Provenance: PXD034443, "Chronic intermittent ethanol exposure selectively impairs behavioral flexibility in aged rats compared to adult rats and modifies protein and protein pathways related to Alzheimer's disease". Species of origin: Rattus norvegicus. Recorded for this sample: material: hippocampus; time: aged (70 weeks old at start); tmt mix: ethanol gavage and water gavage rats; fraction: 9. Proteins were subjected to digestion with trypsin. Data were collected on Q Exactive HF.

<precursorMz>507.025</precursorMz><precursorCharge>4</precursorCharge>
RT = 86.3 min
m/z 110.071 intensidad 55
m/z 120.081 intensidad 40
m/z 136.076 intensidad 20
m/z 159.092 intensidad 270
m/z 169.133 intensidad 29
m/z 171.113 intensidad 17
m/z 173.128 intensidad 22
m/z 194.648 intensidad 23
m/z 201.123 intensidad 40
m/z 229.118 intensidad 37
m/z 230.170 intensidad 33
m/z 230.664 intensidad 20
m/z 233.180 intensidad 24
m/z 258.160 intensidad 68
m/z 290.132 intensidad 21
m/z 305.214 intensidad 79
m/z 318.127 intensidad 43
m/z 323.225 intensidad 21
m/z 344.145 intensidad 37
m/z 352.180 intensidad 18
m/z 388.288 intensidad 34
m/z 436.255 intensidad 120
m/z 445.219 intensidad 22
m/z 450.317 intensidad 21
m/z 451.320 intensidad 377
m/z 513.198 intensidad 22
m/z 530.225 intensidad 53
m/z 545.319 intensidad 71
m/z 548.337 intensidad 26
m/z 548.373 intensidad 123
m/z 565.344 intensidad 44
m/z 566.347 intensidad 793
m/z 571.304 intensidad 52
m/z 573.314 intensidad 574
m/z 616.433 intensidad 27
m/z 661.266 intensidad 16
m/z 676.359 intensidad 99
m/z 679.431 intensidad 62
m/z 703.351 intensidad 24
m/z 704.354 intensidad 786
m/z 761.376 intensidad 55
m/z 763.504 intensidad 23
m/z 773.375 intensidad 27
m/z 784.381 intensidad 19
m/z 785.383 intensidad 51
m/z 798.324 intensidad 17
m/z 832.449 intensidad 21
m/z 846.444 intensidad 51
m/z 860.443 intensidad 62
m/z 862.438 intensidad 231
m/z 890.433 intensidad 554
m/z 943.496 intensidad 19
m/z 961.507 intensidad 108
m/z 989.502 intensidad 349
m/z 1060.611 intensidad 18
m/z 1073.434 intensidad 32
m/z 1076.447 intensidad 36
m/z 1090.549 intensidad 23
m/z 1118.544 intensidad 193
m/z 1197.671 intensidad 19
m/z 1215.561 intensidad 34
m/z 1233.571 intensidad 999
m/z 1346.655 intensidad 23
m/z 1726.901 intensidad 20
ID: (tmtpro)-MHMWVEDLLDK(tmtpro) - high
Mods: a TMTpro tag on the N-terminus and a TMTpro tag on K11
Formula: C79[13C]14H147N17[15N]4O24S2
Share of listed intensity explained: 84%
Cleavages seen: 10 of 10
Peaks accounted for:
451.320  y1+
566.347  y2+
679.431  y3+
436.255  b1+
573.314  b2+
704.354  b3+
890.433  b4+
989.502  b5+
1118.544  b6+
1233.571  b7+
1346.655  b8+
548.337  y2-H2O+
1215.561  b7-H2O+
545.319  a2+
676.359  a3+
862.438  a4+
961.507  a5+
1090.549  a6+
201.123  int. VE-CO
229.118  int. VE
290.132  int. MW-CO
318.127  int. MW
344.145  int. VED
530.225  int. WVED
110.071  immonium H
159.092  immonium W
305.214  cleaved tag